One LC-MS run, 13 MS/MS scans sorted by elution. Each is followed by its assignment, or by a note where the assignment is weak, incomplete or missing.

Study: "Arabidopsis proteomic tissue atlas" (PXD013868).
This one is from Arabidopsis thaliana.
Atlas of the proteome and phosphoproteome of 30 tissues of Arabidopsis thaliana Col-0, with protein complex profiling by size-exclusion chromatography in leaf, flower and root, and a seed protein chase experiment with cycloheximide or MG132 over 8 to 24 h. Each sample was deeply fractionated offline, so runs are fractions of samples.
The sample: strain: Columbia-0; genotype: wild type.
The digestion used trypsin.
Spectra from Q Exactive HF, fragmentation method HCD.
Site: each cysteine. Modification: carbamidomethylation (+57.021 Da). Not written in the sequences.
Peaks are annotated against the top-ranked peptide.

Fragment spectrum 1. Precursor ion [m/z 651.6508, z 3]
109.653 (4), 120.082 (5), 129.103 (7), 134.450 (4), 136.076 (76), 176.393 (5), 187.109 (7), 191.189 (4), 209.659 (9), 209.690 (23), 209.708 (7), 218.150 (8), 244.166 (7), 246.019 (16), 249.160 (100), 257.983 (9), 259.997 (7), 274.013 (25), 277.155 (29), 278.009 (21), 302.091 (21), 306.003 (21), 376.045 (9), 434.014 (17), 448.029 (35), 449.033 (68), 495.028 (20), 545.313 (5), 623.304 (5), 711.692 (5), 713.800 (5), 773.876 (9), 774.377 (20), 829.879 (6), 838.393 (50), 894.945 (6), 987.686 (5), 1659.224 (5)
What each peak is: [(218.150, "y2 +AK"), (545.313, "y5 +PMV"), (773.876, "y14^2+"), (838.393, "y15^2+ +E"), (894.945, "y16^2+ +L"), (277.155, "b2 +YL"), (129.103, "y1-H2O"), (829.879, "y15-NH3^2+"), (249.160, "a2"), (136.076, "Imm-Y"), (774.377, "y14^2+ M+1")]
ID: YLEGDEDEKAKEPMVAK at M+1
Match confidence: 0.90
Mods: none | Calculated mass: 1950.9245 Da | Intensity explained: 46% | Order not fixed by the main ion series: G4-E12, P13-V15, A16-K17

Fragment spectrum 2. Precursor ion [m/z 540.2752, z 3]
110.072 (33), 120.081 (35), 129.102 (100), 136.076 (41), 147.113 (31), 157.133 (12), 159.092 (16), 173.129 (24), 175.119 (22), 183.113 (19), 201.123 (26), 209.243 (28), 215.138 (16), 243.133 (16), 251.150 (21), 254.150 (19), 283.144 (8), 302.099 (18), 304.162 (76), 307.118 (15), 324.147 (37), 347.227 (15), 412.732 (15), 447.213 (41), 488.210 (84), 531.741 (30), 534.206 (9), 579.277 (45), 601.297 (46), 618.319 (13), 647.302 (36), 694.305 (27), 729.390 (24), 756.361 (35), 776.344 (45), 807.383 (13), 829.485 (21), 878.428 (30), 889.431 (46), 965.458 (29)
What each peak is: [(175.119, "y1 +R"), (304.162, "y2 +E"), (647.302, "y5 +LDD"), (776.344, "y6 +E"), (889.431, "y7 +L"), (488.210, "b4"), (601.297, "b5 +I"), (729.390, "b6 +K"), (412.732, "b7-H2O^2+")]
ID: RTDDIKLELDDER at M+1
Match confidence: 0.99
Mods: none | Calculated mass: 1616.8006 Da | Intensity explained: 32% | Order not fixed by the main ion series: R1-D4, L9-D11

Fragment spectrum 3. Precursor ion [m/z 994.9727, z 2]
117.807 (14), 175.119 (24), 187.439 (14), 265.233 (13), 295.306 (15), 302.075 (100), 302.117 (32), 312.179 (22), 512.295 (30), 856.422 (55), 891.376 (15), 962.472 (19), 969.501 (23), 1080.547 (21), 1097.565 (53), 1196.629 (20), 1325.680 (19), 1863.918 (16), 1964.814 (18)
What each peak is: [(175.119, "y1 +R"), (312.179, "y2 +H"), (512.295, "y4 +SL"), (856.422, "y7 +TQD"), (969.501, "y8 +L"), (1097.565, "y9 +Q"), (1196.629, "y10 +V"), (1325.680, "y11 +E"), (891.376, "b8"), (1080.547, "y9-NH3"), (962.472, "p-CH4SO^2+")]
ID: GVM[Oxidation]ETEEVQLTQDSLHR at M+1
Match confidence: 0.99
Mods: oxidation on M3 | Calculated mass: 1986.9317 Da | Intensity explained: 57% | Order not fixed by the main ion series: G1-E6, T11-D13, S14-L15

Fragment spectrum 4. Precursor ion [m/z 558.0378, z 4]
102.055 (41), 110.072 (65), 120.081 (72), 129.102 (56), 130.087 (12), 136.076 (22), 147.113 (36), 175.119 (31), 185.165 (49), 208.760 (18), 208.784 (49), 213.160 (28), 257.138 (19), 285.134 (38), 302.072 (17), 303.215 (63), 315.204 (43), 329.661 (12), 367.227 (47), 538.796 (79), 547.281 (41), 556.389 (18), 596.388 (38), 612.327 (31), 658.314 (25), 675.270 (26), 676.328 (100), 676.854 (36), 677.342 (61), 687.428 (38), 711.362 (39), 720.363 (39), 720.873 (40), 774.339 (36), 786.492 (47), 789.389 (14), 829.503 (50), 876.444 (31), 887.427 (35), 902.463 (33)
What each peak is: [(175.119, "y1 +R"), (303.215, "y2 +K"), (547.281, "y4 +ED"), (676.328, "y5 +E"), (876.444, "y7 +SI"), (596.388, "b6"), (367.227, "b7^2+ +H"), (538.796, "b10^2+ +VED"), (612.327, "b11^2+ +F"), (676.854, "b12^2+ +E"), (720.363, "b13^2+ +S"), (658.314, "y5-H2O"), (329.661, "y5-H2O^2+"), (711.362, "b13-H2O^2+"), (185.165, "internal-IV-CO"), (213.160, "internal-IV"), (102.055, "Imm-E"), (110.072, "Imm-H"), (120.081, "Imm-F")]
ID: RIVGVAHVEDFESIEEDKR at M+1
Match confidence: 0.99
Mods: none | Calculated mass: 2227.1233 Da | Intensity explained: 55% | Protein's organism: Arabidopsis thaliana | Order not fixed by the main ion series: R1-A6, V8-D10, E16-D17

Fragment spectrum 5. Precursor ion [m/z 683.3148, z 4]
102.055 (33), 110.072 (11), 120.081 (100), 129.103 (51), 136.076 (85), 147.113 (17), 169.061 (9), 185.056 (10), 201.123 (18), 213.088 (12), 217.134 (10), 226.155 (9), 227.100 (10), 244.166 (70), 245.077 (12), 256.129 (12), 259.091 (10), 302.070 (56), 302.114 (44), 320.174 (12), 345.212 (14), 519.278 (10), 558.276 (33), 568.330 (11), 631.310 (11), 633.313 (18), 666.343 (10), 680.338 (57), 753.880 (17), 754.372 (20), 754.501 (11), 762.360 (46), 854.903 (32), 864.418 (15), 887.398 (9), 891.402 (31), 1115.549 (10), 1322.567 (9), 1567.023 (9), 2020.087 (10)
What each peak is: [(147.113, "y1 +K"), (244.166, "y2 +P"), (345.212, "y3 +T"), (519.278, "y5 +SS"), (633.313, "y6 +N"), (762.360, "y7 +E"), (891.402, "y8 +E"), (320.174, "b2 +YR"), (1115.549, "b10"), (558.276, "b10^2+"), (680.338, "b12^2+ +PF"), (753.880, "b13^2+ +F"), (854.903, "b15^2+ +SD"), (129.103, "y1-H2O"), (226.155, "y2-H2O"), (245.077, "internal-DE"), (259.091, "internal-EE"), (102.055, "Imm-E"), (120.081, "Imm-F"), (136.076, "Imm-Y")]
ID: YRPSDDGPKVPFFSDEEENSSTPK at M+2
Match confidence: 0.99
Mods: none | Calculated mass: 2727.2300 Da | Intensity explained: 68% | Order not fixed by the main ion series: Y1-R2, P3-V10, P11-F12, S14-D15

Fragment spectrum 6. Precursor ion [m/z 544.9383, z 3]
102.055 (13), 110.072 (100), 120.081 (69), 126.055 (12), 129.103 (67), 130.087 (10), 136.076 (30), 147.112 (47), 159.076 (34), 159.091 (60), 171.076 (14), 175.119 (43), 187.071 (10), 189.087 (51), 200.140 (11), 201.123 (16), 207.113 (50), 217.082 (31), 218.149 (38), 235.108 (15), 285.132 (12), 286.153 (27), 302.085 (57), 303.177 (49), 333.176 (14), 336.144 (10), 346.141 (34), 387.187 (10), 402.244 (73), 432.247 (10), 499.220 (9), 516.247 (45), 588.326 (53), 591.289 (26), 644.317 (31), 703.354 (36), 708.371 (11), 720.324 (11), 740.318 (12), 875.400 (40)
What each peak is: [(175.119, "y1 +R"), (303.177, "y2 +Q"), (402.244, "y3 +V"), (588.326, "y4 +W"), (703.354, "y5 +D"), (875.400, "y7 +GD"), (708.371, "y12^2+"), (217.082, "b2 +SE"), (644.317, "b6"), (286.153, "y2-NH3"), (189.087, "a2"), (102.055, "Imm-E"), (159.091, "Imm-W")]
ID: SEAKDLLGDDWVQR at M+1
Match confidence: 0.99
Mods: none | Calculated mass: 1630.7951 Da | Intensity explained: 40% | Order not fixed by the main ion series: S1-E2, A3-L6, G8-D9

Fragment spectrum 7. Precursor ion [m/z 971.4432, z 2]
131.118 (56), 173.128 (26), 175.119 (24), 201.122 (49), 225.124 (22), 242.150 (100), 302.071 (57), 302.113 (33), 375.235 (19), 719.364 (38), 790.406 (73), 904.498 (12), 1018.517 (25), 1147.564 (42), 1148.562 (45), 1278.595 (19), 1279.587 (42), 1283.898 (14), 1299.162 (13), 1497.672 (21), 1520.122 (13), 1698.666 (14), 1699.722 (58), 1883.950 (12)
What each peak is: [(175.119, "y1 +R"), (375.235, "y3 +TV"), (719.364, "y6 +QTD"), (790.406, "y7 +A"), (1018.517, "y9 +DI"), (1147.564, "y10 +E"), (1278.595, "y11 +M"), (242.150, "b2 +LQ"), (225.124, "b2-NH3"), (173.128, "internal-TV-CO"), (201.122, "internal-TV"), (1148.562, "y10 M+1"), (1279.587, "y11 M+1")]
ID: LQSDSMMEDIAQTDTVR at M+2
Match confidence: 0.99
Mods: none | Calculated mass: 1938.8663 Da | Intensity explained: 63% | Order not fixed by the main ion series: L1-Q2, S3-M6, D9-I10, Q12-D14, T15-V16

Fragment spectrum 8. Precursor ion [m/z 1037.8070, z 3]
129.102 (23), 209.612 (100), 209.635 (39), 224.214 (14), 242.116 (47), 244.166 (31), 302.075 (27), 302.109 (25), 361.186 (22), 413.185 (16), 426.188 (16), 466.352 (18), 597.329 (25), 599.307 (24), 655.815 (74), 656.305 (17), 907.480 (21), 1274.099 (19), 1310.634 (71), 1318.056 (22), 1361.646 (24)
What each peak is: [(244.166, "y2 +PK"), (599.307, "y5 +PEE"), (1310.634, "y12"), (655.815, "y12^2+"), (1274.099, "y26^2+"), (242.116, "b3 +SGP"), (129.102, "y1-H2O"), (413.185, "internal-WPE")]
ID: SGPFSSDDSFGSSGVAGSGLPGGEGKWPEEPK at M+2
Match confidence: 0.60

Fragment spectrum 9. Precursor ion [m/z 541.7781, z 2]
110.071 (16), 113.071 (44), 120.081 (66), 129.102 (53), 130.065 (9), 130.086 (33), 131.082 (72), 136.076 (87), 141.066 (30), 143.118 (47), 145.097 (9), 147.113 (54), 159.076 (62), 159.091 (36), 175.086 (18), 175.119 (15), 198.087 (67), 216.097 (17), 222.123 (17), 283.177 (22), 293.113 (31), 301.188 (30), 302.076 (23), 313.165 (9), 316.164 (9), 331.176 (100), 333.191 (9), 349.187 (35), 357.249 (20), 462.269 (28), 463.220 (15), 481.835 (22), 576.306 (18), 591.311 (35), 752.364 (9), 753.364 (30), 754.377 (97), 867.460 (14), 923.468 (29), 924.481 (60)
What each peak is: [(147.113, "y1 +K"), (349.187, "y2 +W[Oxidation]"), (462.269, "y3 +L"), (591.311, "y4 +E"), (754.377, "y5 +Y"), (867.460, "y6 +L"), (924.481, "y7 +G"), (159.076, "b2 +GT"), (216.097, "b3 +G"), (129.102, "y1-H2O"), (130.086, "y1-NH3"), (331.176, "y2-H2O"), (141.066, "b2-H2O"), (198.087, "b3-H2O"), (131.082, "a2"), (293.113, "internal-YE"), (316.164, "internal-LW[Oxidation]"), (463.220, "internal-GLYE"), (136.076, "Imm-Y"), (159.091, "Imm-W")]
ID: GTGLYELW[Oxidation]K
Match confidence: 0.75

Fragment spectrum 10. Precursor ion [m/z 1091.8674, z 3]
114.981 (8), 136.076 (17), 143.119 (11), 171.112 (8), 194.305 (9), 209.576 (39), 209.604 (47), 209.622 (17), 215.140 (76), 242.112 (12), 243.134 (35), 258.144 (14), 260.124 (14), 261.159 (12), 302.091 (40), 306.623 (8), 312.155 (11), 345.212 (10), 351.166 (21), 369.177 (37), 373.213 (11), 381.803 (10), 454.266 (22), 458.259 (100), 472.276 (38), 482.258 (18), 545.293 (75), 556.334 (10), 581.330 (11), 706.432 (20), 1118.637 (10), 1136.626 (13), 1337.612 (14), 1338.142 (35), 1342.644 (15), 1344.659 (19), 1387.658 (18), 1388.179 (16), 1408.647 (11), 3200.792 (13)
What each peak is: [(458.259, "y4"), (545.293, "y5 +S"), (1408.647, "y12"), (1337.612, "y23^2+"), (243.134, "b2 +EL"), (312.155, "b3-H2O"), (369.177, "b4-H2O"), (482.258, "b5-H2O"), (581.330, "b6-H2O"), (215.140, "a2"), (143.119, "internal-GL-CO"), (171.112, "internal-GL"), (258.144, "internal-LSG"), (261.159, "internal-FI"), (136.076, "Imm-Y")]
ID: ELSGLVDNVNIHAPEIYSNCQNFISPVDK at M+1
Match confidence: 0.45
Also possible: ELSGLVDNVN[Deamidated]IHAPEIYSNCQNFISPVDK 0.05; ELSGLVDN[Deamidated]VNIHAPEIYSNCQNFISPVDK 0.05
A deamidated peptide is hard to tell from a heavier isotope of the unmodified one.

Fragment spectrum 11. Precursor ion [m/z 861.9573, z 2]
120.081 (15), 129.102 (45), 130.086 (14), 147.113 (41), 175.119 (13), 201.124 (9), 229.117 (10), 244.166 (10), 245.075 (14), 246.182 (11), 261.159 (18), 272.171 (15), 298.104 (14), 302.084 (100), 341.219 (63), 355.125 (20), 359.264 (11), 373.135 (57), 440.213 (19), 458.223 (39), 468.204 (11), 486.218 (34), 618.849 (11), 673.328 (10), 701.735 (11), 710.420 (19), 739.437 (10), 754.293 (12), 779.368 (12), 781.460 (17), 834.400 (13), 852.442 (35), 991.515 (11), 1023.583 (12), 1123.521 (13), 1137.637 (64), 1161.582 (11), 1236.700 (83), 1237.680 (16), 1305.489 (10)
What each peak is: [(147.113, "y1 +K"), (246.182, "y2 +V"), (359.264, "y3 +L"), (710.420, "y6 +HDV"), (781.460, "y7 +A"), (1023.583, "y9 +EL"), (1137.637, "y10 +N"), (1236.700, "y11 +V"), (618.849, "y11^2+"), (739.437, "y14^2+ +AGI"), (245.075, "b2 +ED"), (373.135, "b4 +AG"), (486.218, "b5 +I"), (129.102, "y1-H2O"), (130.086, "y1-NH3"), (298.104, "b3-H2O"), (355.125, "b4-H2O"), (468.204, "b5-H2O"), (673.328, "b13-H2O^2+"), (458.223, "a5"), (852.442, "p-H2O^2+"), (341.219, "internal-AGIV")]
ID: EDAGIVNELAHDVLVK at M+1
Match confidence: 0.99
Mods: none | Calculated mass: 1720.8996 Da | Intensity explained: 67% | Order not fixed by the main ion series: E1-D2, A3-G4, E8-L9, H11-V13

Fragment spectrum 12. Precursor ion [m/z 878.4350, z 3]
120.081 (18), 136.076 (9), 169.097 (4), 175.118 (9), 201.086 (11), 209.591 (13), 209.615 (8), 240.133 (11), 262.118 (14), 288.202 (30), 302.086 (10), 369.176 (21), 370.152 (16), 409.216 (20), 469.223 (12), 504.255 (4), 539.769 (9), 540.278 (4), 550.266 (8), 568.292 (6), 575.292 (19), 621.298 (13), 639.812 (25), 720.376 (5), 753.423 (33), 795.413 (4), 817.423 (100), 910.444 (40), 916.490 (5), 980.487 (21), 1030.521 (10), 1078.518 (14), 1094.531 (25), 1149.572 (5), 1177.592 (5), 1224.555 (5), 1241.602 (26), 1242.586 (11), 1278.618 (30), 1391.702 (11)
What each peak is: [(175.118, "y1 +R"), (288.202, "y2 +I"), (550.266, "y4 +M[Oxidation]D"), (621.298, "y5 +A"), (720.376, "y6 +V"), (817.423, "y7 +P"), (409.216, "y7^2+"), (980.487, "y8 +Y"), (1094.531, "y9 +N"), (1241.602, "y10 +F"), (370.152, "b3 +TMH"), (469.223, "b4 +V"), (568.292, "b5 +V"), (795.413, "b7 +NL"), (910.444, "b8 +D"), (504.255, "b9^2+ +P"), (539.769, "b10^2+ +A"), (1149.572, "b11 +A"), (575.292, "b11^2+"), (1278.618, "b12 +E"), (639.812, "b12^2+"), (1391.702, "b13 +I"), (753.423, "y7-CH4SO"), (916.490, "y8-CH4SO"), (169.097, "internal-PA"), (201.086, "internal-AE"), (240.133, "internal-PAA"), (262.118, "internal-FN"), (369.176, "internal-PAAE"), (120.081, "Imm-F"), (136.076, "Imm-Y")]
ID: TMHVVNLDPAAEIFNYPVAM[Oxidation]DIR at M+1
Match confidence: 0.99
Mods: oxidation on M20 | Calculated mass: 2631.2825 Da | Intensity explained: 88% | Order not fixed by the main ion series: T1-H3, N6-L7, M20-D21

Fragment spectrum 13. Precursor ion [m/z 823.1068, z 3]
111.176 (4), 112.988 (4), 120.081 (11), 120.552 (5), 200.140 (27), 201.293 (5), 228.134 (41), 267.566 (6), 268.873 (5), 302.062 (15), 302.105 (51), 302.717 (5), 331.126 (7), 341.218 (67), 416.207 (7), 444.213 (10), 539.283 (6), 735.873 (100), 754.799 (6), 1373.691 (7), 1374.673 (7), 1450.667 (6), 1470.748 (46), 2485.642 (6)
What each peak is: [(1373.691, "y11"), (1470.748, "y12 +P"), (735.873, "y12^2+"), (228.134, "b2 +NL"), (341.218, "b3 +L"), (200.140, "a2"), (331.126, "internal-SEN")]
ID: NLLVSENLLPPTLDDYHIMLR at M+1
Match confidence: 0.60